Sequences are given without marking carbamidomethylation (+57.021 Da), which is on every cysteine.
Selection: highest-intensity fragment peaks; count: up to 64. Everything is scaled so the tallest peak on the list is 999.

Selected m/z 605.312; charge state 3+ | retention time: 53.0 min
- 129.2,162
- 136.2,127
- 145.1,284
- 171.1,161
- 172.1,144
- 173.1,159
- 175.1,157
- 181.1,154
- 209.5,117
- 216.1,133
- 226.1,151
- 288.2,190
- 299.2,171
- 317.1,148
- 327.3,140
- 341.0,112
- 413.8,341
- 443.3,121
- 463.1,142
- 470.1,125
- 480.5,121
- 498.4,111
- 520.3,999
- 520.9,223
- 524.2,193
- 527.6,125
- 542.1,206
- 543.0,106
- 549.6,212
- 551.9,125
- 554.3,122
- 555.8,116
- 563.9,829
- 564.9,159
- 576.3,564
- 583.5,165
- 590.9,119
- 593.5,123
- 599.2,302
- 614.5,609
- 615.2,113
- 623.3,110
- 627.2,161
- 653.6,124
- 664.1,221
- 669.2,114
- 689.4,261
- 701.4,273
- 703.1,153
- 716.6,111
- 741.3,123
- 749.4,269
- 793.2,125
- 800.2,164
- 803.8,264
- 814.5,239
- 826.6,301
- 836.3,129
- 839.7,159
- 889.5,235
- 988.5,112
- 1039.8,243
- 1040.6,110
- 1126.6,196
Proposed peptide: SGATGNVTSPQLHFELR - very strong
Elemental formula: C78H124N24O26
Theoretical neutral mass: 1812.9119 Da
Backbone bonds with an ion: 12 of 16
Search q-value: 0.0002
Residues the ladder does not order: G5-N6, P10-Q11, H13-E15
Identified fragments:
- 129.2,162 (unassigned)
- 136.2,127 (unassigned)
- 145.1,284 (b2)
- 171.1,161 (unassigned)
- 172.1,144 (unassigned)
- 173.1,159 (unassigned)
- 175.1,157 (y1)
- 181.1,154 (unassigned)
- 209.5,117 (unassigned)
- 216.1,133 (b3)
- 226.1,151 (unassigned)
- 288.2,190 (y2)
- 299.2,171 (b4-H2O)
- 317.1,148 (b4)
- 327.3,140 (unassigned)
- 341.0,112 (unassigned)
- 413.8,341 (unassigned)
- 443.3,121 (unassigned)
- 463.1,142 (unassigned)
- 470.1,125 (unassigned)
- 480.5,121 (unassigned)
- 498.4,111 (unassigned)
- 520.3,999 (y8++)
- 520.9,223 (unassigned)
- 524.2,193 (unassigned)
- 527.6,125 (unassigned)
- 542.1,206 (unassigned)
- 543.0,106 (unassigned)
- 549.6,212 (unassigned)
- 551.9,125 (unassigned)
- 554.3,122 (unassigned)
- 555.8,116 (unassigned)
- 563.9,829 (y9++)
- 564.9,159 (unassigned)
- 576.3,564 (y16+++)
- 583.5,165 (unassigned)
- 590.9,119 (unassigned)
- 593.5,123 (unassigned)
- 599.2,302 (p-H2O+++)
- 614.5,609 (y10++)
- 615.2,113 (unassigned)
- 623.3,110 (unassigned)
- 627.2,161 (unassigned)
- 653.6,124 (unassigned)
- 664.1,221 (y11++)
- 669.2,114 (unassigned)
- 689.4,261 (unassigned)
- 701.4,273 (y5)
- 703.1,153 (unassigned)
- 716.6,111 (unassigned)
- 741.3,123 (unassigned)
- 749.4,269 (y13++)
- 793.2,125 (unassigned)
- 800.2,164 (y14++)
- 803.8,264 (unassigned)
- 814.5,239 (y6)
- 826.6,301 (y15-H2O++)
- 836.3,129 (unassigned)
- 839.7,159 (unassigned)
- 889.5,235 (unassigned)
- 988.5,112 (unassigned)
- 1039.8,243 (unassigned)
- 1040.6,110 (unassigned)
- 1126.6,196 (y9)

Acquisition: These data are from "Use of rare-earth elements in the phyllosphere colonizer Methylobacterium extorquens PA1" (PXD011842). Species: Methylorubrum extorquens PA1. Sample details: strain: PA1; material: bacterial cells. Proteins were proteolysed with trypsin. Instrument: Orbitrap Fusion; fragmentation: HCD. MS2 resolution: low (0.5 m/z tolerance).